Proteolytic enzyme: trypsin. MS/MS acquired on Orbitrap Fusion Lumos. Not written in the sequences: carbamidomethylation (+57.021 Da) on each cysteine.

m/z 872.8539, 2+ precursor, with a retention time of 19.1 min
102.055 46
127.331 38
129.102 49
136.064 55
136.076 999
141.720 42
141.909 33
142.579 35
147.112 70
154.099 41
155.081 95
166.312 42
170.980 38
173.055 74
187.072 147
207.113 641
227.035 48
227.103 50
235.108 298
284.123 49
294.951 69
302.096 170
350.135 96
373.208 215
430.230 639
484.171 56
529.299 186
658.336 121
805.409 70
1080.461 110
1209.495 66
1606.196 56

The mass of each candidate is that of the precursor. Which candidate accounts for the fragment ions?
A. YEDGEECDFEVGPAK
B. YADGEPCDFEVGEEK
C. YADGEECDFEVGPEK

C

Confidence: near certain
Explained peaks:
102.055: Imm-E
129.102: y1-H2O
136.076: Imm-Y
147.112: y1
155.081: int GP
173.055: int DG
187.072: int AD
207.113: a2
227.103: int PE
235.108: b2
284.123: int GPE
302.096: int DGE
350.135: b3
373.208: y3
430.230: y4
529.299: y5
658.336: y6
805.409: y7
1080.461: y9
1209.495: y10